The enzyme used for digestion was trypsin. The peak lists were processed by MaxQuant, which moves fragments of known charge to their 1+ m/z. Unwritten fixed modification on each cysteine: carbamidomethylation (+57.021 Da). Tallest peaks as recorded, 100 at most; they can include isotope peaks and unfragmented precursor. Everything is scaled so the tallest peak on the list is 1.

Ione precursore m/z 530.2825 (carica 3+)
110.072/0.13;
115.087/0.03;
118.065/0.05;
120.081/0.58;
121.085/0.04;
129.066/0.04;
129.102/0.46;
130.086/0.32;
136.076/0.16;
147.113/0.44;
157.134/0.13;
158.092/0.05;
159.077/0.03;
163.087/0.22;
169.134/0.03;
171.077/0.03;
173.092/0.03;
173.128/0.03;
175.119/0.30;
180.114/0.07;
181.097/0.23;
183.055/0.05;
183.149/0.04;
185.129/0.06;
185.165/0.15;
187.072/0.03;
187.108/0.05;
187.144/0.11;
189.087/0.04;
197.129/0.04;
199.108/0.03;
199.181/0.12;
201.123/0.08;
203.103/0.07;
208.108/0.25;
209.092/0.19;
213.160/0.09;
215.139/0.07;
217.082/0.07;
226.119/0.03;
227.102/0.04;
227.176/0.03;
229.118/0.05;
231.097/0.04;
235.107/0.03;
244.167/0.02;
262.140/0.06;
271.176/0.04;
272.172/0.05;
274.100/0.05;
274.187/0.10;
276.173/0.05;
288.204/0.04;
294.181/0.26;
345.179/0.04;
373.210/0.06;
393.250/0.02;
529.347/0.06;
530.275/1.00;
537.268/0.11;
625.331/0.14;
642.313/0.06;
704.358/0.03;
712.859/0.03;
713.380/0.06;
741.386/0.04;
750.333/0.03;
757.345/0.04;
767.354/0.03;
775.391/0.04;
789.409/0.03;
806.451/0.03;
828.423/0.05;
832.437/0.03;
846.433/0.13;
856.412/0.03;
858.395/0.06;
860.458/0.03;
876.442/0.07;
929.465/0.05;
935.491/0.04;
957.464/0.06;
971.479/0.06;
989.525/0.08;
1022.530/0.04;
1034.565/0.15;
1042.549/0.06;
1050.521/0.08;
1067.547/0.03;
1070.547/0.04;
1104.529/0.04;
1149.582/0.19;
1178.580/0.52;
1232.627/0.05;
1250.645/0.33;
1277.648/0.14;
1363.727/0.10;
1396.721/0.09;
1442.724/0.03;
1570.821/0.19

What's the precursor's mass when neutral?
First m/z − 1.00728, then × 3: 1587.826 Da.

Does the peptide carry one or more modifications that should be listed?
No, none to report.

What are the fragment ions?
147.11 y1 +K; 294.18 y2 +F; 393.25 y3 +V; 197.13 y3++; 806.45 y6 +REQ; 935.49 y7 +E; 1034.57 y8 +V; 1149.58 y9 +D; 1250.65 y10 +T; 1363.73 y11 +L; 226.12 b2 +QP; 1442.72 b12; 129.10 y1-H2O; 130.09 y1-NH3; 276.17 y2-H2O; 1232.63 y10-H2O; 208.11 b2-H2O; 209.09 b2-NH3; 537.27 b5-H2O; 1050.52 b9-H2O; 1178.58 b10-H2O; 1277.65 b11-H2O; 712.86 b12-H2O++; 187.14 int. LT-CO; 189.09 int. TD-CO; 201.12 int. VE-CO; 215.14 int. LT; 217.08 int. TD; 229.12 int. VE; 120.08 immonium F; 121.09 immonium F 13C

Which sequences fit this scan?
QPLTDVEREQVFK (confidence 99%)